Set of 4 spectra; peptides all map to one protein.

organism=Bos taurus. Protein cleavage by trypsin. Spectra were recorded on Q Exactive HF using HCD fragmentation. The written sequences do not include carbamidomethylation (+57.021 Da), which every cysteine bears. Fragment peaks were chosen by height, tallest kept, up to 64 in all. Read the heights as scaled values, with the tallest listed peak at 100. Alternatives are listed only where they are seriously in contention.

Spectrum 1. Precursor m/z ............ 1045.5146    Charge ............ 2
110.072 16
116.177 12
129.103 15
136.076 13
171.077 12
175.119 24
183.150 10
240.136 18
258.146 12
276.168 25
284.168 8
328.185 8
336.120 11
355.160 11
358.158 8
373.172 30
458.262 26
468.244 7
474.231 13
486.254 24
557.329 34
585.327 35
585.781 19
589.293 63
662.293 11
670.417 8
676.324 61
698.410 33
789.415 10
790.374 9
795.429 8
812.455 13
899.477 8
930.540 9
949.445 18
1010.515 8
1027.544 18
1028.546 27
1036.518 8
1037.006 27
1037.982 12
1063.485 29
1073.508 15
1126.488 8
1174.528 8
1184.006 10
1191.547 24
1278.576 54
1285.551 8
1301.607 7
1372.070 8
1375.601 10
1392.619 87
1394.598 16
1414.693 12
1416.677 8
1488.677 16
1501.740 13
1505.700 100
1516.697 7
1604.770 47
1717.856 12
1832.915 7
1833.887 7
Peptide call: KEDIVLNSQNCISPSETR
Estimated probability: 99%
Fragment matches:
y1+	175.119
b2-H2O+	240.136
b2+	258.146
y2+	276.168
DIV internal	328.185
b3-H2O+	355.160
EDI internal	358.158
b3+	373.172
a4+	458.262
b4-H2O+	468.244
y4-H2O+	474.231
b4+	486.254
a5+	557.329
b5+	585.327
y5+	589.293
a6+	670.417
y6+	676.324
b6+	698.410
y7+	789.415
b7-NH3+	795.429
b7+	812.455
b8+	899.477
y8+	949.445
b9-NH3+	1010.515
b9+	1027.544
prec-H2O++	1036.518
prec-NH3++	1037.006
y9+	1063.485
y10-NH3+	1174.528
y10+	1191.547
y11+	1278.576
b11+	1301.607
y12-NH3+	1375.601
y12+	1392.619
b12+	1414.693
y13-NH3+	1488.677
b13+	1501.740
y13+	1505.700
y14+	1604.770
y15+	1717.856

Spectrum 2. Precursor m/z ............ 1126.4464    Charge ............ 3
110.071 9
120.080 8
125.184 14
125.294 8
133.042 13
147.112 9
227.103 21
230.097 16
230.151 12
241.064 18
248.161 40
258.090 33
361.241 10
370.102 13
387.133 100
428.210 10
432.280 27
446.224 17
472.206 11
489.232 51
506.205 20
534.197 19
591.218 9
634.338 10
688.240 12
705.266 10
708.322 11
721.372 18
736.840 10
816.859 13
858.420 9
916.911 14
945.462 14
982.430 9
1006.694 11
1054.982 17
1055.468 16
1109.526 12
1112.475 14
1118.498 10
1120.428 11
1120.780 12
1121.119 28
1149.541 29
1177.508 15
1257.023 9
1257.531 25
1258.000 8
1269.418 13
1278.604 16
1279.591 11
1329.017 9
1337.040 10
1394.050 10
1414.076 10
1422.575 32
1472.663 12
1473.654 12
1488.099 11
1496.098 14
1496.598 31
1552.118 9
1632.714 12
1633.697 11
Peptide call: CPEFGNCCEDFESLCGHEGFSHSSDAITK
Estimated probability: 99%
Fragment matches:
imm H	110.071
imm F	120.080
a1+	133.042
y1+	147.112
PE internal	227.103
a2+	230.097
y2-H2O+	230.151
y2+	248.161
b2+	258.090
y3+	361.241
b3+	387.133
y4+	432.280
a4+	506.205
b4+	534.197
b5+	591.218
y6+	634.338
b6-NH3+	688.240
b6+	705.266
y13++	708.322
y7+	721.372
y14++	736.840
y15++	816.859
y8+	858.420
y17++	916.911
y9+	945.462
y19++	1054.982
y20++	1112.475
prec-H2O+++	1120.428
prec-NH3+++	1120.780
prec-NH3+++ isotope	1121.119
y11+	1149.541
y22++	1257.023
y22++ isotope	1257.531
b10+	1269.418
y12+	1278.604
y23++	1337.040
y24++	1394.050
y25-NH3++	1414.076
y25++	1422.575
y14+	1472.663
y14+ isotope	1473.654
y26++	1496.098
y26++ isotope	1496.598
y27-NH3++	1552.118
y15+	1632.714

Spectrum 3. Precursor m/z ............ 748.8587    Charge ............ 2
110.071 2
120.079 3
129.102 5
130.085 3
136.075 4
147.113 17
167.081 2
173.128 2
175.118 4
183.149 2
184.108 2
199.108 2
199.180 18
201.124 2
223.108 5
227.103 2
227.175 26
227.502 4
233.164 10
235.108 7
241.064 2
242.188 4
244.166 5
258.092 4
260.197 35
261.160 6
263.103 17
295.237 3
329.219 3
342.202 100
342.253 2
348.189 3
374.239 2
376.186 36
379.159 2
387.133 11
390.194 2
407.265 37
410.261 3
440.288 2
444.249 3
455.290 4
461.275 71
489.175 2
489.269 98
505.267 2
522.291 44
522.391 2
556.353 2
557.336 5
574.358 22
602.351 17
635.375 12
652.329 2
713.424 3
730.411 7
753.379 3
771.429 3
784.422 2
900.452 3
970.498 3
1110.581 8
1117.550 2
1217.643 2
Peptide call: CPEPLFTYVNEK
Estimated probability: 99%
Fragment matches:
imm F	120.079
y1-H2O+	129.102
y1-NH3+	130.085
imm Y	136.075
y1+	147.113
b2+	258.092
b3+	387.133
y3+	390.194
y4+	489.269
y5+	652.329
y6+	753.379
y7+	900.452
y9+	1110.581

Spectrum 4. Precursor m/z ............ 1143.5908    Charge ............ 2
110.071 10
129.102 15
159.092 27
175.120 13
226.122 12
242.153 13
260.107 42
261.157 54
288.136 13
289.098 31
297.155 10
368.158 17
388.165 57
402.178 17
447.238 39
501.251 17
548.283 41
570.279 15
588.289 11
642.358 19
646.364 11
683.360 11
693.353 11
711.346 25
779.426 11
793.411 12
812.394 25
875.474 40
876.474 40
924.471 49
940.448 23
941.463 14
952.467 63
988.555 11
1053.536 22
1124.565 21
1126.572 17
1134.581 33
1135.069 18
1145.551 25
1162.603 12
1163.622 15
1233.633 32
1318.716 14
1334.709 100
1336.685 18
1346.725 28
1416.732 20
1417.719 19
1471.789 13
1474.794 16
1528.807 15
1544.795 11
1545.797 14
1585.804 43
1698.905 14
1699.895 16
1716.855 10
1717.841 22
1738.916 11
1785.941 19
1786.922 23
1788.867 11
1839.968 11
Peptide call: VCQLSLGGHPLAIQTYTWNK
Estimated probability: 99%
Fragment matches:
imm H	110.071
y1-H2O+	129.102
imm W	159.092
QL internal	242.153
b2+	260.107
y2+	261.157
TW internal	288.136
CQ internal	289.098
b3+	388.165
CQL internal	402.178
y3+	447.238
b4+	501.251
y4+	548.283
b5-H2O+	570.279
b5+	588.289
b6-H2O+	683.360
y5+	711.346
b15-H2O++	779.426
y14++	793.411
y6+	812.394
a9+	924.471
y7+	940.448
b9+	952.467
y8+	1053.536
y9+	1124.565
prec-H2O++	1134.581
prec-NH3++	1135.069
b11+	1162.603
b12+	1233.633
y11+	1334.709
b13+	1346.725
y12+	1471.789
b14+	1474.794
y13+	1528.807
y14+	1585.804
y15+	1698.905
y15+ isotope	1699.895
b16+	1738.916
y16+	1785.941
b17+	1839.968

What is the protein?
Uridylate-specific endoribonuclease (ENDOU, A6QLQ8).

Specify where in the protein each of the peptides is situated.
CPEFGNCCEDFESLCGHEGFSHSSDAITK (112-140), KEDIVLNSQNCISPSETR (160-177), CPEPLFTYVNEK (183-194), VCQLSLGGHPLAIQTYTWNK (374-393).

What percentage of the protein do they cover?
The sequence coverage is 79 of 413 residues, equal to 19%.